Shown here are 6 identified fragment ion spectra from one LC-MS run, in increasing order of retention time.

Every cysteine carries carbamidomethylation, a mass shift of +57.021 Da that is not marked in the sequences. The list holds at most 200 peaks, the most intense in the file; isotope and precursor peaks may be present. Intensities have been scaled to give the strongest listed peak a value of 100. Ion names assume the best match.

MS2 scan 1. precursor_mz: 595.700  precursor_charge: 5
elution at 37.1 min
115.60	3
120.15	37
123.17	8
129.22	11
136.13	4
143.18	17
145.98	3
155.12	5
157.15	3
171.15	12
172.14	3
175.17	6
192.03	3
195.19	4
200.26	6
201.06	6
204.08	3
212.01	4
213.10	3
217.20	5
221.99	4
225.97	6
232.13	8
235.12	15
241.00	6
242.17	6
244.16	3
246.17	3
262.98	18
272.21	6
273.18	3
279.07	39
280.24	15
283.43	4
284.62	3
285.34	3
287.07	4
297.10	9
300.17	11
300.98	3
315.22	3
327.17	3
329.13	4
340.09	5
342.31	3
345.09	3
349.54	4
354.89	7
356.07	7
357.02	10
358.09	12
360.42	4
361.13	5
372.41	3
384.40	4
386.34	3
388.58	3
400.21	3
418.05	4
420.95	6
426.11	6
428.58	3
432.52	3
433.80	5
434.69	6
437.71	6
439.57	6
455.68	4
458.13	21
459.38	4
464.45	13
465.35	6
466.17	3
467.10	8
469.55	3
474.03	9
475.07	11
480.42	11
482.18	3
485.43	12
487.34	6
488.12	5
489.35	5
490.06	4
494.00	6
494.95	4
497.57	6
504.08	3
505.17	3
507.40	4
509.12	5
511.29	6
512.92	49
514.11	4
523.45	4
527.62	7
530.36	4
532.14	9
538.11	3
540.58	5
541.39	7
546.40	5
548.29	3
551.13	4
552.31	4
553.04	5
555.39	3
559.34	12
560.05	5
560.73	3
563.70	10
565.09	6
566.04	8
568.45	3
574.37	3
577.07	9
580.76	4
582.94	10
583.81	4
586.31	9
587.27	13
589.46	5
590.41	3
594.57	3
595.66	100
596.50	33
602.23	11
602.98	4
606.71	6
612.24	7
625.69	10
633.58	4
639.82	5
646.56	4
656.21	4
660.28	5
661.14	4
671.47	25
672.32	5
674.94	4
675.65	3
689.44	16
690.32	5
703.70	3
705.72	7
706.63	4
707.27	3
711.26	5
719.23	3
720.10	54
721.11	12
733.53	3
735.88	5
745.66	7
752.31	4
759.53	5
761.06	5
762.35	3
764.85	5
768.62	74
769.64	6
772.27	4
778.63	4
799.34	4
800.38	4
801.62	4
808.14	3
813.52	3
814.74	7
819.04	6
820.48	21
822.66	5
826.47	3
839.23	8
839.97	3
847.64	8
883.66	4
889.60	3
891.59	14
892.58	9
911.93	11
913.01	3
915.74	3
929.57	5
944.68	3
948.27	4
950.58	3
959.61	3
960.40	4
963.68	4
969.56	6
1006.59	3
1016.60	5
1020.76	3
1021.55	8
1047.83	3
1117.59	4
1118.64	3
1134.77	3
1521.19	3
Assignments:
175.17,y1+
361.13,y3+
458.13,y4+
586.31,y5+
358.09,y6++
671.47,y12++
512.92,y14+++
819.04,y15++
847.64,y16++
262.98,b2+
799.34,b7+
485.43,b9++
235.12,a2+
720.10,b15++ or y13++
768.62,y14++ or b16++
120.15,immonium F
Proposed peptide: FDAQAHELGLAGAGTPPPKAENSEKPGER
ID confidence: 98%
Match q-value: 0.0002

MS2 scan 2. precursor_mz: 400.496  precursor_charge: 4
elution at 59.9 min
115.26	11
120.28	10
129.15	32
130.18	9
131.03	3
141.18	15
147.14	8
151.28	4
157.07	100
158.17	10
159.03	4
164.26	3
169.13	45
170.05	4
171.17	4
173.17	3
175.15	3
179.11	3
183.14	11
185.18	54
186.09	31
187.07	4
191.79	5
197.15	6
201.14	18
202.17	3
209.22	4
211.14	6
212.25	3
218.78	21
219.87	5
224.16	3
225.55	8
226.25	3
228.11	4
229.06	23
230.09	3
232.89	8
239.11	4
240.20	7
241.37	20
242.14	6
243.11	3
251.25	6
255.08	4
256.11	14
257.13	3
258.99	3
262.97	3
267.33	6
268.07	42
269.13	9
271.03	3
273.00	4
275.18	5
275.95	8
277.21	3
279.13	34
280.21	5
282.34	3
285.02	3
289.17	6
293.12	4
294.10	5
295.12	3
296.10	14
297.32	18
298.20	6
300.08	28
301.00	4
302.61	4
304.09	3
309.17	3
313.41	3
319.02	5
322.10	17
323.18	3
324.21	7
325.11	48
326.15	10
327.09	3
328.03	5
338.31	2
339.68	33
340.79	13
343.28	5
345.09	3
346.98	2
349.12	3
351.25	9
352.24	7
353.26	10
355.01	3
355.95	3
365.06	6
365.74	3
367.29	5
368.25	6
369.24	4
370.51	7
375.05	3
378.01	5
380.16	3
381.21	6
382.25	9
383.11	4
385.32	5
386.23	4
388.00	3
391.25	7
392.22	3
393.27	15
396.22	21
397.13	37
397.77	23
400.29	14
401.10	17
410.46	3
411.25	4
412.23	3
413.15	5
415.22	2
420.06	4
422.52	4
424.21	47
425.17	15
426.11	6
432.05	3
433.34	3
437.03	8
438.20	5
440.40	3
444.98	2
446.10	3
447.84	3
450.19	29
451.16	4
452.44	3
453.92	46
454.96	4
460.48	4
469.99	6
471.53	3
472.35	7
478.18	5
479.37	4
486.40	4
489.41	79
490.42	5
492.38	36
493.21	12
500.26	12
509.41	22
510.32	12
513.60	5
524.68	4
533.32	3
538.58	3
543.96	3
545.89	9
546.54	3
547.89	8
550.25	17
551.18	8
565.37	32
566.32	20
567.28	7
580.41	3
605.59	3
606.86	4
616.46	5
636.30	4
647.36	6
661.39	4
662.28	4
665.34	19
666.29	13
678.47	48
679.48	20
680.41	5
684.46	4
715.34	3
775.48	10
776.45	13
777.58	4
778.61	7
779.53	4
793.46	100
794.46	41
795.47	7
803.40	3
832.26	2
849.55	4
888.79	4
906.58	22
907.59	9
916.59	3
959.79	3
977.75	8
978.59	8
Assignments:
147.14,y1+
450.19,y3+
565.37,y4+
678.47,y5+
793.46,y6+
906.58,y7+
453.92,y7++
489.41,y8++
545.89,y9++
509.41,b5+
129.15,y1-H2O+
775.48,y6-H2O+
776.45,y6-NH3+
393.27,b4-NH3+
492.38,b5-NH3+
396.22,prec-H2O++++
120.28,immonium F
451.16,y3+ isotope
493.21,b5-NH3+ isotope
777.58,y6-NH3+ isotope
794.46,y6+ isotope
907.59,y7+ isotope
Proposed peptide: LKPAVIALDIDRFK
ID confidence: 99%
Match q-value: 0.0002

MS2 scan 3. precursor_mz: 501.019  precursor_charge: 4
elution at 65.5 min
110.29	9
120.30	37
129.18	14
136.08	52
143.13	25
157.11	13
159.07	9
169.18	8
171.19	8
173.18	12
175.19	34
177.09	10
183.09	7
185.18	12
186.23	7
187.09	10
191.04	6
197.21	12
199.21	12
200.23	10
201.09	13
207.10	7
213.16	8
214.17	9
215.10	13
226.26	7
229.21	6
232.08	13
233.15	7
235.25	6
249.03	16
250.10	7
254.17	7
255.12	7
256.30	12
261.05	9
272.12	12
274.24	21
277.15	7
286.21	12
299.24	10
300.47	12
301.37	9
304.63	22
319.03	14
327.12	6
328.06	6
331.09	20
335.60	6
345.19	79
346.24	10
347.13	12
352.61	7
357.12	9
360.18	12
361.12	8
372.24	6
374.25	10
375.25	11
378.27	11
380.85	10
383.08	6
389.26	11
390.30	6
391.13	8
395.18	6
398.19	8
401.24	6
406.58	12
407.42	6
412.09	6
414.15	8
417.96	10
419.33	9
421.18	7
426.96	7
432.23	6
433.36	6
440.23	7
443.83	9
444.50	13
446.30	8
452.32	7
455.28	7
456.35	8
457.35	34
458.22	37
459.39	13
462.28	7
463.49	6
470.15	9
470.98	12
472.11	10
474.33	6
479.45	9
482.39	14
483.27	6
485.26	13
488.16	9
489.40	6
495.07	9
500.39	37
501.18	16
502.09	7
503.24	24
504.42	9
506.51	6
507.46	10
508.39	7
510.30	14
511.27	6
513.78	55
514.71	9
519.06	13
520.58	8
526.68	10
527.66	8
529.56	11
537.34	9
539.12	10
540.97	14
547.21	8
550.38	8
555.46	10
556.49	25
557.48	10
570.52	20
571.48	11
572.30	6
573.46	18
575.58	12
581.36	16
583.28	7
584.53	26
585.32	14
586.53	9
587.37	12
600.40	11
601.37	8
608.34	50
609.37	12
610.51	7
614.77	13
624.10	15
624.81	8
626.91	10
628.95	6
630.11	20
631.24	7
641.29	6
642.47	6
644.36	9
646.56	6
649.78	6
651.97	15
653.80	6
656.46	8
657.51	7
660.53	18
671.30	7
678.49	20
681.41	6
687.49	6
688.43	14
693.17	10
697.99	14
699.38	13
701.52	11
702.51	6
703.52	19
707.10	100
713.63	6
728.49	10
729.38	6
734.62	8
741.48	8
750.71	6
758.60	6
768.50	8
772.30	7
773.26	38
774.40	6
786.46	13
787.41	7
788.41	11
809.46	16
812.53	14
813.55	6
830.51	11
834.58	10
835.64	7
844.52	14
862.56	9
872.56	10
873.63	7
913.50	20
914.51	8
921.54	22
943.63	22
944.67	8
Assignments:
175.19,y1+
274.24,y2+
345.19,y3+
458.22,y4+
646.56,y6+
703.52,y7+
834.58,y8+
921.54,y9+
660.53,b5+
773.26,b6+
872.56,b7+
943.63,b8+
540.97,b9++
584.53,b10++
678.49,b12++
707.10,b13++
120.30,immonium F
459.39,y4+ isotope
774.40,b6+ isotope
835.64,y8+ isotope
873.63,b7+ isotope
Proposed peptide: IQRFDIVAHSMGGMLAVR
ID confidence: 99%
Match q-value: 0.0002

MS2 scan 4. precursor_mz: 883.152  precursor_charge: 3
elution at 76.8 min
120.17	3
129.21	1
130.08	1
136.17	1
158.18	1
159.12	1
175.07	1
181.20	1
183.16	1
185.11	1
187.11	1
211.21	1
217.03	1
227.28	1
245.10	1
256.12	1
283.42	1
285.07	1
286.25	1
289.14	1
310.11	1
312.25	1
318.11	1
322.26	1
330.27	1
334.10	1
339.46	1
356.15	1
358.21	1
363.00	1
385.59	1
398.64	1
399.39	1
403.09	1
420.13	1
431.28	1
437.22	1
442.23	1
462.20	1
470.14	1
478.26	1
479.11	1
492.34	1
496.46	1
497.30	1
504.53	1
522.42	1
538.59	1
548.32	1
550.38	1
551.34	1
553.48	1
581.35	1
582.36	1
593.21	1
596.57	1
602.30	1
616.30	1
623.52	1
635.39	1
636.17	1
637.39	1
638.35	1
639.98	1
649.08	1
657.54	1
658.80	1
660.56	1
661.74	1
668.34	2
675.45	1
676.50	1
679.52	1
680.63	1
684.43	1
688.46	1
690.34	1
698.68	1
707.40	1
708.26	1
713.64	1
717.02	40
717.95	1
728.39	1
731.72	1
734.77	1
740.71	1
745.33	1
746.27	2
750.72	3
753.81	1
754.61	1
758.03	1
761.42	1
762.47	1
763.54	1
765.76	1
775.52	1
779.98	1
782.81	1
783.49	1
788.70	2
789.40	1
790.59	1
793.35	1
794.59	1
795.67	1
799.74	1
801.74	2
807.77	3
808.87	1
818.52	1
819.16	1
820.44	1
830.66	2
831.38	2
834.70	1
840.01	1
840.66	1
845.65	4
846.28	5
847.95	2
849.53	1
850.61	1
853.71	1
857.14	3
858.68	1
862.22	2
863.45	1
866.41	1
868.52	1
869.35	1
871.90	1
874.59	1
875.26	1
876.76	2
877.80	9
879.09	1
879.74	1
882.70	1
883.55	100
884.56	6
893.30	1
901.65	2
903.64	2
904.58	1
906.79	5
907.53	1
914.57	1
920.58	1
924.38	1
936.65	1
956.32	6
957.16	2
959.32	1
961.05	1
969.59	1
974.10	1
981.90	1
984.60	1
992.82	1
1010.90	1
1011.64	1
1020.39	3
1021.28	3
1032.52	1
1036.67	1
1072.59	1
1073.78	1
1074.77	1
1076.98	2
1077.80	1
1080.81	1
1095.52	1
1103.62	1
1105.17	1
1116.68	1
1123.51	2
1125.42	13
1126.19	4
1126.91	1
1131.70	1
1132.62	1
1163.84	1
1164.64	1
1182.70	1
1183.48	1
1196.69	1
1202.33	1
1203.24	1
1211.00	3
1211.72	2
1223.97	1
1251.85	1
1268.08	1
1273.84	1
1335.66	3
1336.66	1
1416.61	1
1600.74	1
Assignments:
175.07,y1+
846.28,y7+
1072.59,y9+
775.52,y13++
857.14,y14++
906.79,y15++
956.32,y16++
1020.39,y17++
1125.42,y19++
750.72,y19+++
845.65,y22+++
285.07,b3+
901.65,b16++
818.52,b8-H2O+
159.12,immonium W
Proposed peptide: INGNPIKVVYAYSRPEWTALVTR
ID confidence: 99%
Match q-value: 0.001

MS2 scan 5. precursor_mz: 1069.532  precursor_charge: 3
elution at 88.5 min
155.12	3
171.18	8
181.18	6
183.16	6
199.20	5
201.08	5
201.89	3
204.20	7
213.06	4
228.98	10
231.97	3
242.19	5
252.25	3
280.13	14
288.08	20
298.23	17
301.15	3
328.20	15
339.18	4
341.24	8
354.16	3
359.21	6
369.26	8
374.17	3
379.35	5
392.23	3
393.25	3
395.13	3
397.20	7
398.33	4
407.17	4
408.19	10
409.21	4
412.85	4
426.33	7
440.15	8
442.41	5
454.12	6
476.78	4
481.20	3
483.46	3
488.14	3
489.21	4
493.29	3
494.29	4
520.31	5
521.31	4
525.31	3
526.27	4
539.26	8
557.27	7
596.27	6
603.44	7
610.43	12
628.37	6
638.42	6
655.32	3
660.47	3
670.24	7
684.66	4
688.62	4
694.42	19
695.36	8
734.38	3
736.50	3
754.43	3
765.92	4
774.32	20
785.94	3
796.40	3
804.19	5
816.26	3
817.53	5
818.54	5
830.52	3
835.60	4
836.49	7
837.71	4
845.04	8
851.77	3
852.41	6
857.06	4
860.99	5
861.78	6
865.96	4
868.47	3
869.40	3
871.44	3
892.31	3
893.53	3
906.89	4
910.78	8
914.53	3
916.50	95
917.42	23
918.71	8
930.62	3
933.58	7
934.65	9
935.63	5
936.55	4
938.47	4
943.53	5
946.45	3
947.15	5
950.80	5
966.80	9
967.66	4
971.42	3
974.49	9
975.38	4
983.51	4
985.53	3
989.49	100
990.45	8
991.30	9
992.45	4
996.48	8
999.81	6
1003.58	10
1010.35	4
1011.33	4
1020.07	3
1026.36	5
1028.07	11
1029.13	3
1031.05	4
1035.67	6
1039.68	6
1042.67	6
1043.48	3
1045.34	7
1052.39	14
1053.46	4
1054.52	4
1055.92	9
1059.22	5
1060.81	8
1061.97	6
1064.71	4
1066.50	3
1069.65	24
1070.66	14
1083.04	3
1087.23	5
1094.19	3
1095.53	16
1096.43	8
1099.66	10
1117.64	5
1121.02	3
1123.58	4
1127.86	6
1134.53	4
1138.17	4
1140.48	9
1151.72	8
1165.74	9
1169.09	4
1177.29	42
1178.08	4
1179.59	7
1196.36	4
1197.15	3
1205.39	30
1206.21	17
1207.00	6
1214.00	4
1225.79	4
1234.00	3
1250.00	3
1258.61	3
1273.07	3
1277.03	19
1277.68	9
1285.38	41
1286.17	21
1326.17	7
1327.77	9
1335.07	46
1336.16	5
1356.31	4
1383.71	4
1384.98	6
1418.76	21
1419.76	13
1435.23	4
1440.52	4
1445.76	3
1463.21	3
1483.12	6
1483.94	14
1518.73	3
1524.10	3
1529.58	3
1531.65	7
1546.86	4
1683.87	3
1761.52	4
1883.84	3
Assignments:
359.21,y3+
603.44,y5+
817.53,y7+
930.62,y8+
1418.76,y12+
1546.86,y13+
1683.87,y14+
1055.92,y18++
1099.66,y19++
1205.39,y22++
1285.38,y23++
1335.07,y24++
989.49,y27+++
242.19,b3+
339.18,b4+
440.15,b5+
539.26,b6+
638.42,b7+
610.43,a7+
934.65,b19-H2O++ or b10-H2O+
1419.76,y12+ isotope
Proposed peptide: AGIPTVVCGPGSIDQAHQPDEFITLDELAR
ID confidence: 99%
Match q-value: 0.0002

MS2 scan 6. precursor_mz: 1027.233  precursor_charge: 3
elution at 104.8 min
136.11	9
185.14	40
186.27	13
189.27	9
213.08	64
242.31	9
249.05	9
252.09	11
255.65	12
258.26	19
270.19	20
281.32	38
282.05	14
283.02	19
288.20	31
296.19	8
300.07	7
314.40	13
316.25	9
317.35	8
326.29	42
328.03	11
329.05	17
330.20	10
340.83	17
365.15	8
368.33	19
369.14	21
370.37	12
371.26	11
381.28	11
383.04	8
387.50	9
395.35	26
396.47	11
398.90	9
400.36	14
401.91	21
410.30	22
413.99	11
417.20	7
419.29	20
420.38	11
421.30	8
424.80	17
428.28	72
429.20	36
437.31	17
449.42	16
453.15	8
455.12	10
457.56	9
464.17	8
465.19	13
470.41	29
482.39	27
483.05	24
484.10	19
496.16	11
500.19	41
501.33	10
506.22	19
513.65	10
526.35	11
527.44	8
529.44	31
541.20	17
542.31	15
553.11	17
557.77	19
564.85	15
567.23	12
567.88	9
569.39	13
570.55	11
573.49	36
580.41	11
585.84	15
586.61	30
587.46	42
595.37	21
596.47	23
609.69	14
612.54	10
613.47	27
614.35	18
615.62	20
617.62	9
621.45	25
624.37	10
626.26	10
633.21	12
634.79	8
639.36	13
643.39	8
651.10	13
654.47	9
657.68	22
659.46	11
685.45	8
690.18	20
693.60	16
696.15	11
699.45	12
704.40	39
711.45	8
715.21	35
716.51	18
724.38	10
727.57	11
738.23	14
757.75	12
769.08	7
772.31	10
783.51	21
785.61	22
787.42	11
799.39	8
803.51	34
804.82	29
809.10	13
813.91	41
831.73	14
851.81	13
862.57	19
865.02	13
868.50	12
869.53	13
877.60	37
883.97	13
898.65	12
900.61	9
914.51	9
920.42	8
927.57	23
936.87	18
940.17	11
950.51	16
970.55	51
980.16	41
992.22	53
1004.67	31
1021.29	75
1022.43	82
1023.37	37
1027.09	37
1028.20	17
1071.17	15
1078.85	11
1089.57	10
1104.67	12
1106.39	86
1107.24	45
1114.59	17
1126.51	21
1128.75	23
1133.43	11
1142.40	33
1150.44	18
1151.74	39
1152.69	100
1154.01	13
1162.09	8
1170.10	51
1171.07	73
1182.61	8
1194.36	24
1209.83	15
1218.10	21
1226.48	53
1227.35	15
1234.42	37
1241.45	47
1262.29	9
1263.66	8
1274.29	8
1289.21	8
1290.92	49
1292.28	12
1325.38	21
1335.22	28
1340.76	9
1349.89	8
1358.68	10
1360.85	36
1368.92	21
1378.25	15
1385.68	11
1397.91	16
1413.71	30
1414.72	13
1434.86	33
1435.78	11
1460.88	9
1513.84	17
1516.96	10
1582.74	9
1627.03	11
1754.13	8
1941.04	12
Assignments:
428.28,y4+
541.20,y5+
715.21,y7+
862.57,y8+
1241.45,y11+
1340.76,y12+
813.91,y15++
1754.13,y16+
877.60,y16++
970.55,y18++
1106.39,y21++
1170.10,y23++
1234.42,y24++
1290.92,y25++
213.08,b2+
326.29,b3+
500.19,b5+
613.47,b6+
869.53,b9+
1226.48,b24++
724.38,b7-NH3+
185.14,a2+
501.33,b5+ isotope
Proposed peptide: VLLSSLQGAAVTSVQIDGVLHEFSSIPGVR
ID confidence: 99%
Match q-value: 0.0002

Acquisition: Sample species: Methylorubrum extorquens PA1. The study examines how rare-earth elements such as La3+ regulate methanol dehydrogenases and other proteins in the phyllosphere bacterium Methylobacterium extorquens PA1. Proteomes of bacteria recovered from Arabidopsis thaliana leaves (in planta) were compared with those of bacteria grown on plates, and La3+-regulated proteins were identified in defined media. The sample: strain: PA1; material: bacterial cells. Cleaved with trypsin. Spectra were acquired by HCD fragmentation; the instrument was Orbitrap Fusion. Fragment masses are of low resolution, good to about 0.5 m/z.